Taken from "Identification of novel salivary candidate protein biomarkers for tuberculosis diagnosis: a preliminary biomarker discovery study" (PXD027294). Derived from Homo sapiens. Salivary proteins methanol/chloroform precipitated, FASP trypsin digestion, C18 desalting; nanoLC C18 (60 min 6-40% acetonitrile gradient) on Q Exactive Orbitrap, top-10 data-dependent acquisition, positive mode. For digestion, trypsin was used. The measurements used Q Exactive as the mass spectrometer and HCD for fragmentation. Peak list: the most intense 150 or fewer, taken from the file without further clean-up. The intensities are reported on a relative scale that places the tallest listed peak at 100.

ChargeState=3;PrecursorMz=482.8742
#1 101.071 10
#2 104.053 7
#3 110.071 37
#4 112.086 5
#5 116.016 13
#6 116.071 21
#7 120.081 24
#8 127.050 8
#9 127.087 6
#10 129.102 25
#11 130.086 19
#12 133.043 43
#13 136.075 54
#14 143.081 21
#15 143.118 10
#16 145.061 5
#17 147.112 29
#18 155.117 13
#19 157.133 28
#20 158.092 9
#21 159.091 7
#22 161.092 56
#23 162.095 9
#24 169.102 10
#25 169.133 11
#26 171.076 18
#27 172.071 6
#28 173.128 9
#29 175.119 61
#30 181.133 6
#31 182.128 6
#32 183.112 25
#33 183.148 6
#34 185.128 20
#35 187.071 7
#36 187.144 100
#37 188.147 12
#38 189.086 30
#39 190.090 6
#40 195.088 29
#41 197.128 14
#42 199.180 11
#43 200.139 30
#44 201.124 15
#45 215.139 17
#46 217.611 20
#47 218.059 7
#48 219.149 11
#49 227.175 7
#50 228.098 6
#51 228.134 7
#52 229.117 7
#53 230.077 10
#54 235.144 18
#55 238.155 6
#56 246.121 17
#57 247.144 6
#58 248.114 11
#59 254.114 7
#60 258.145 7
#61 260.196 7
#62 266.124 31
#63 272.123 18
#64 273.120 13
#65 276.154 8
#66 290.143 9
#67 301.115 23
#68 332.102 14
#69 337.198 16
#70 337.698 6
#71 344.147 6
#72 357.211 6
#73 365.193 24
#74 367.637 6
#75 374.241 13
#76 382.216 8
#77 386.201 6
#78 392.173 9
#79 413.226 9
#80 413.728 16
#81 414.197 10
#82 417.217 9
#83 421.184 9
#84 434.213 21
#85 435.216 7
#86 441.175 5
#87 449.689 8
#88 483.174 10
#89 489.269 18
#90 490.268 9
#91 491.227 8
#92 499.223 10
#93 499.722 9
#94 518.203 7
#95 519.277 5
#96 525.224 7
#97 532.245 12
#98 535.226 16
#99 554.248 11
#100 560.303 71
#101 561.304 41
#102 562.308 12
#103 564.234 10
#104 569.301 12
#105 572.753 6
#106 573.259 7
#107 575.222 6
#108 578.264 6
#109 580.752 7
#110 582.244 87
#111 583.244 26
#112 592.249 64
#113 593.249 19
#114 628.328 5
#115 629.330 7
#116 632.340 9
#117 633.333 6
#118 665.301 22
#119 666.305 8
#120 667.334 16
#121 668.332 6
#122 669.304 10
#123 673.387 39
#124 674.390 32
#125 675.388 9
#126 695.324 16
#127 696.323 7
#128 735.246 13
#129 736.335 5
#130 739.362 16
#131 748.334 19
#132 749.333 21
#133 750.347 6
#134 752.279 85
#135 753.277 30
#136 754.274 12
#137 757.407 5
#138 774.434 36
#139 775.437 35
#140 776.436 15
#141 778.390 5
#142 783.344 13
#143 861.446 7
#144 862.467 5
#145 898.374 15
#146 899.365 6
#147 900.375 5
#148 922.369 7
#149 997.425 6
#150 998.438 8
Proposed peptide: HGAVC[Carbamidomethyl]GLC[Carbamidomethyl]GNMDR (0.99)
Chemical formula: C55H91N21O19S3 | Precursor mass error: +3.1 ppm | Explained intensity: 32% | Species: Homo sapiens | Observed mass: 1445.601 Da | Cleavage: one end was not made by the enzyme | Residues the ladder does not order: H1-G2
Explained peaks: [(175.119, "y(1)"), (290.143, "y(2)"), (421.184, "y(3)"), (535.226, "y(4)"), (592.249, "y(5)"), (752.279, "y(6)"), (195.088, "b(2)"), (266.124, "b(3)"), (365.193, "b(4)"), (525.224, "b(5)"), (582.244, "b(6)"), (695.324, "b(7)"), (158.092, "y(1)-NH3"), (273.120, "y(2)-NH3"), (518.203, "y(4)-NH3"), (575.222, "y(5)-NH3"), (735.246, "y(6)-NH3"), (367.637, "y(6)-H2O 2+"), (248.114, "b(3)-H2O"), (254.114, "b(5)-H2O 2+"), (564.234, "b(6)-H2O"), (337.198, "a(4)"), (554.248, "a(6)"), (667.334, "a(7)"), (228.134, "internal GAV"), (332.102, "internal C[Carbamidomethyl]GN"), (104.053, "M immonium"), (110.071, "H immonium"), (112.086, "R-NH3 immonium"), (133.043, "C(cam) immonium"), (583.244, "b(6) 13C"), (593.249, "y(5) 13C"), (668.332, "a(7) 13C"), (696.323, "b(7) 13C"), (753.277, "y(6) 13C"), (754.274, "y(6) 13C2")]